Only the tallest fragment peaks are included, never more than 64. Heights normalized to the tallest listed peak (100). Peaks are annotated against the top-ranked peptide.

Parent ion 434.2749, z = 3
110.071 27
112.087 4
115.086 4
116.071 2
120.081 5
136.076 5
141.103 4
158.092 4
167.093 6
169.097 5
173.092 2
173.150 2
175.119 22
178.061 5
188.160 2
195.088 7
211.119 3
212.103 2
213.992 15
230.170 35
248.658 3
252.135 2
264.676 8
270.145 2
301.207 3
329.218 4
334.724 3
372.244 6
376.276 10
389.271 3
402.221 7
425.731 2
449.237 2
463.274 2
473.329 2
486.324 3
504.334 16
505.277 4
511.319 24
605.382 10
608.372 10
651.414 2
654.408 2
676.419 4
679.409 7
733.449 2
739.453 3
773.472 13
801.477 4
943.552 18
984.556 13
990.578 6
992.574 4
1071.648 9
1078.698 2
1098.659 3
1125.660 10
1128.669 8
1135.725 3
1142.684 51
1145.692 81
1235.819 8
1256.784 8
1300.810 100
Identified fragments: 112.087 immonium R-NH3, 230.170 cleaved tag, 264.676 b3++, 301.207 b1, 372.244 b2, 376.276 y1, 463.274 b8++, 486.324 y3-H2O, 504.334 y3, 511.319 b3-NH3, 605.382 y4, 608.372 b4-NH3, 676.419 y5, 679.409 b5-NH3, 773.472 y6, 1300.810 parent
Match: (tmt)-AARPATAGK(tmt)
Reliability: 99%
Lower-ranked matches: none found
Mass error: +0.0 ppm
Protein match: Protein RCC2 (RCC2, Q9P258)
Residues: 69-77
Taxon: Homo sapiens
Neutral mass: 1299.803 Da
Residues whose order the peaks leave open: A7-G8

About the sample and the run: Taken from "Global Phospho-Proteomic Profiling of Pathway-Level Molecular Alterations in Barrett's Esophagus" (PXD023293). The material is from Homo sapiens. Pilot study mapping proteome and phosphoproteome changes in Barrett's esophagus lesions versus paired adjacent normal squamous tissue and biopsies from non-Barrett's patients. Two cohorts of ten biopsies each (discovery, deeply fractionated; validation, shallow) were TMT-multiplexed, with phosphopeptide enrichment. Digest: trypsin. Spectra from Q Exactive HF-X. Charge deconvolution was applied to those fragments whose charge was readable.